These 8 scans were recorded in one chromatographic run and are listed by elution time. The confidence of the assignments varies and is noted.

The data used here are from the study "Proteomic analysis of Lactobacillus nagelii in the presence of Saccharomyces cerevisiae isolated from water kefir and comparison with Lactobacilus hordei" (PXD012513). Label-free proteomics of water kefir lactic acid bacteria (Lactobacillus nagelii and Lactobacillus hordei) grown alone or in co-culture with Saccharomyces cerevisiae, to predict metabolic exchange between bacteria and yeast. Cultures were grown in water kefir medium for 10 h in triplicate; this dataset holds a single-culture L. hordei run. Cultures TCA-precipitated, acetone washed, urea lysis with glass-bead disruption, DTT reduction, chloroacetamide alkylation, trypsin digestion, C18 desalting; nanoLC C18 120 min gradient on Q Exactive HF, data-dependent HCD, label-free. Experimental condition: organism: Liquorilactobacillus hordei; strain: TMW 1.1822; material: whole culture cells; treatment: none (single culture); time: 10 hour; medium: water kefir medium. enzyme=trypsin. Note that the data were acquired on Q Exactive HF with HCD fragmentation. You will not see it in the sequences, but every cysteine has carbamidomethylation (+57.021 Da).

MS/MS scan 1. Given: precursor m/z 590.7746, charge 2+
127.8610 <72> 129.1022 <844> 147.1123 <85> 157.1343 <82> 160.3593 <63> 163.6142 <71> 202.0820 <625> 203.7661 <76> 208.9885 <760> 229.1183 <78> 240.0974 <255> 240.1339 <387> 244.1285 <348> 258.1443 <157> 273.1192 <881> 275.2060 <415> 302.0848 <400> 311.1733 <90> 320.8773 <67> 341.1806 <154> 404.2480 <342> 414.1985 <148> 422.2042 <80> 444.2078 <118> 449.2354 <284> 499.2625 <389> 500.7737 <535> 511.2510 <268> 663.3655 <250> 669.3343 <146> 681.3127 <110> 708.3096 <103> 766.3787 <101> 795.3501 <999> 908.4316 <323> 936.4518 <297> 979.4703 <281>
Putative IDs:
1. SNAISSSEETR: fairly high, 85%
Formula: C45H77N15O22
Precursor error: -1.8 ppm
Explained intensity: 30%
Source protein: Flagellar assembly protein FliH (BSQ49_11005, A0A3S6QRG2)
Position in protein: 11-21
Protein's organism: Liquorilactobacillus hordei
Neutral mass: 1179.535 Da
Explained peaks:
  202.08 b_2
  273.12 b_3
  708.31 y_6
  795.35 y_7
  908.43 y_8
  979.47 y_9

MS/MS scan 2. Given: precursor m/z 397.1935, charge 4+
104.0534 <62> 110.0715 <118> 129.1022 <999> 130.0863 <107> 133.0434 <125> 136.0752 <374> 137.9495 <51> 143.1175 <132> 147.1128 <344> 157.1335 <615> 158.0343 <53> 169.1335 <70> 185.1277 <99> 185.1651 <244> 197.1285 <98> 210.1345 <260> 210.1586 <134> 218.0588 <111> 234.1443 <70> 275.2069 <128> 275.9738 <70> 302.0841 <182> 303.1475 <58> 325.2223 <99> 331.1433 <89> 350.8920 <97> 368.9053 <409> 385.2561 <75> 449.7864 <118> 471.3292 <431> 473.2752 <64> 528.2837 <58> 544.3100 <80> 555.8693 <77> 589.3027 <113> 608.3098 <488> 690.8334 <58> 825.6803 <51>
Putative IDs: unknown
Neutral mass: 1584.745 Da

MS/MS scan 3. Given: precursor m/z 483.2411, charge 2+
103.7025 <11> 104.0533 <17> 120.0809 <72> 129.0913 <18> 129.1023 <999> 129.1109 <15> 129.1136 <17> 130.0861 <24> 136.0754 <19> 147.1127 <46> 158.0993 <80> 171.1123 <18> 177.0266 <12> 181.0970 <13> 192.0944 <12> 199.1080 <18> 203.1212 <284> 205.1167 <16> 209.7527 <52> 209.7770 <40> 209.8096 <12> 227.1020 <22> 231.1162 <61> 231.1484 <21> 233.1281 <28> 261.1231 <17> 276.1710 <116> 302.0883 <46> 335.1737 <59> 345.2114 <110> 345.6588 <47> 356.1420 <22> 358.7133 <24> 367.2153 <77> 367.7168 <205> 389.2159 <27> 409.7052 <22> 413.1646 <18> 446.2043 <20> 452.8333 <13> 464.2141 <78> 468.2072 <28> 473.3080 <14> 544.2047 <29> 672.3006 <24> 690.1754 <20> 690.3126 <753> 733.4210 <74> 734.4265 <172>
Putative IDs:
1. FKPEEGMK: fairly high, 85%
Formula: C43H68N10O13S
Precursor error: -1.2 ppm
Explained intensity: 60%
Neutral mass: 964.468 Da
Explained peaks:
  104.05 imm. M
  120.08 imm. F
  129.10 y_1-H2O
  130.09 y_1-NH3
  147.11 y_1
  261.12 y_2-NH3
  276.17 b_2
  335.17 y_3
  345.66 y_6(2+)
  356.14 internal PEE
  409.71 y_7(2+)
  413.16 internal PEEG
  446.20 y_4-H2O
  464.21 y_4
  544.20 internal PEEGM
  672.30 y_6-H2O
  690.31 y_6

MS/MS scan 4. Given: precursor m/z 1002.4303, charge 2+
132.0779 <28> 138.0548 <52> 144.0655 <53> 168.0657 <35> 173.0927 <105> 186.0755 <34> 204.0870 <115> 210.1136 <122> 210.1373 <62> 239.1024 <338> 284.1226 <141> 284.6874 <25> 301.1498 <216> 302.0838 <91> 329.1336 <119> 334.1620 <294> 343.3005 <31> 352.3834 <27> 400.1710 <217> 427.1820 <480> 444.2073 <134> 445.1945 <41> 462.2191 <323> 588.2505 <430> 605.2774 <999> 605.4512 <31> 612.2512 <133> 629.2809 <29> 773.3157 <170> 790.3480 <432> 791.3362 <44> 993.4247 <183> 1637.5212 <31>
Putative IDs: no reliable match
Neutral mass: 2002.846 Da

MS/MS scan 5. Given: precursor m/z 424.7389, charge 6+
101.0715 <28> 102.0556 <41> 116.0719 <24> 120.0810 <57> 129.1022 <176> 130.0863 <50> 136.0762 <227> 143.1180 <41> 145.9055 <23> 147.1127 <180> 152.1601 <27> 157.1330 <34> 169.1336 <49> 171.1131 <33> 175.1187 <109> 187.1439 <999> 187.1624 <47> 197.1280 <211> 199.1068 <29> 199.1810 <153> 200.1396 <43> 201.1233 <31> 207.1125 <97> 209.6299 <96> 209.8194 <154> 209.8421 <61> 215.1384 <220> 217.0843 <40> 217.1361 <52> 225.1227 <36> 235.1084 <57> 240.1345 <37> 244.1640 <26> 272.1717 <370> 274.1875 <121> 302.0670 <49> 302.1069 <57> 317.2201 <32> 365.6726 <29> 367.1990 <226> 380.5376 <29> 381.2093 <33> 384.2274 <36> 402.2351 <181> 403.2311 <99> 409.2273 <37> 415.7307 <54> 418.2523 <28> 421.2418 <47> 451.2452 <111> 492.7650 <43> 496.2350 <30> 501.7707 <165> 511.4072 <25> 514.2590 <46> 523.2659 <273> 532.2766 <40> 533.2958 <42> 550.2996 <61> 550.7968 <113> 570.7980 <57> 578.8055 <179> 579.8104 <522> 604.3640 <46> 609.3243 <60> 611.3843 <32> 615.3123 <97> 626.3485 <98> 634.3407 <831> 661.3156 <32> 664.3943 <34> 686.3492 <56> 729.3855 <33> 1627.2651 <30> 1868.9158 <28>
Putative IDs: no reliable match
Neutral mass: 2542.390 Da

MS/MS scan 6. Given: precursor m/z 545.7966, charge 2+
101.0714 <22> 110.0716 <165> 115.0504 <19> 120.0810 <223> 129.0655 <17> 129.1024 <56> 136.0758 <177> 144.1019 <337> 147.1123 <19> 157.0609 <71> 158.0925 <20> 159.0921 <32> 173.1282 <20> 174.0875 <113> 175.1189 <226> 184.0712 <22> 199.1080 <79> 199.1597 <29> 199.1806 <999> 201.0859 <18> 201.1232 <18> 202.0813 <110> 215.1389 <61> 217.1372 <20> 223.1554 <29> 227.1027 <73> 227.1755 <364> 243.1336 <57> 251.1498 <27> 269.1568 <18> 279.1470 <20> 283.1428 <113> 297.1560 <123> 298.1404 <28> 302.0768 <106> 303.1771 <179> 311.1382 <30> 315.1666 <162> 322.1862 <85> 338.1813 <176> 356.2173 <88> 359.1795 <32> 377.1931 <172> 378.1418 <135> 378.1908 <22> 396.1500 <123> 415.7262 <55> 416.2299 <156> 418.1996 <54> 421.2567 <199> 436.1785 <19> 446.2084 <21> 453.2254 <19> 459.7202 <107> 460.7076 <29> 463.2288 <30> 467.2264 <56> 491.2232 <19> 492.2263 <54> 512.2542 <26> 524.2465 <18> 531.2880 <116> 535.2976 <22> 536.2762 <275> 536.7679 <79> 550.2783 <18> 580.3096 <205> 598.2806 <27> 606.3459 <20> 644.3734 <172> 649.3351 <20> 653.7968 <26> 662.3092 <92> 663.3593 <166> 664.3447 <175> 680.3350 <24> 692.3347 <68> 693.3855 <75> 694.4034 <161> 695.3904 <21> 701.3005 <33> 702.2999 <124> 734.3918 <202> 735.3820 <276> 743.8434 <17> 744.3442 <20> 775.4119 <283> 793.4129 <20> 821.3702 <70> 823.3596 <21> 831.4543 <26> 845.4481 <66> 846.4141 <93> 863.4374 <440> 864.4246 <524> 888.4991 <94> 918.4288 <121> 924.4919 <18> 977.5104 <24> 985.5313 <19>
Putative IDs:
1. LLENAEFVR: low, 55%
Neutral mass: 1089.579 Da
Explained peaks:
  120.08 imm. F
  158.09 y_1-NH3
  175.12 y_1
  199.18 a_2
  227.18 b_2
  356.22 b_3
  421.26 y_3
  735.38 y_6
  846.41 y_7-H2O
  864.42 y_7
  977.51 y_8
Likely co-fragmented peptide: LIEAGANVFR, 2+, precursor 545.31. Ions: y_2 322.19, y_4 535.30, y_6 663.36, y_7 734.39, y_8 863.44

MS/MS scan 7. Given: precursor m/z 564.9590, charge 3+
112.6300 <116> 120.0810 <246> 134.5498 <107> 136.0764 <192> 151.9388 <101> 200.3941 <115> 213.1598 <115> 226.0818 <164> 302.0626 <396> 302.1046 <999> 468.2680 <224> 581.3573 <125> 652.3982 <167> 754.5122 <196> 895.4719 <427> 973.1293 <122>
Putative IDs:
1. ENLDNLVGDAAIGHVR: fairly high, 90%
Formula: C71H117N23O25
Precursor error: -2.3 ppm
Explained intensity: 29%
Source protein: Amidophosphoribosyltransferase (purF, A0A3S6QSR0)
Position in protein: 69-84
Protein's organism: Liquorilactobacillus hordei
Neutral mass: 1691.855 Da
Explained peaks:
  226.08 b_2-H2O
  468.27 y_4
  581.36 y_5
  652.40 y_6
  895.47 y_9

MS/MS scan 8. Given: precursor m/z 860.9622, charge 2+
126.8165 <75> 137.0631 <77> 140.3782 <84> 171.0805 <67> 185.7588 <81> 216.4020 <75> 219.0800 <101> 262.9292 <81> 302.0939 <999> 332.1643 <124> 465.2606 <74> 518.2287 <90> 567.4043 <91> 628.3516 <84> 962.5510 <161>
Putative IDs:
1. SMLADLQTTLSTVAAAK: fairly high, 90%
Formula: C73H129N19O26S
Precursor error: +1.3 ppm
Explained intensity: 21%
Source protein: ABC-2 type transporter transmembrane domain-containing protein (BSQ49_10225, A0A3Q8CML1)
Position in protein: 434-450
Protein's organism: Liquorilactobacillus hordei
Neutral mass: 1719.910 Da
Explained peaks:
  219.08 b_2
  332.16 b_3
  518.23 b_5
  962.55 y_10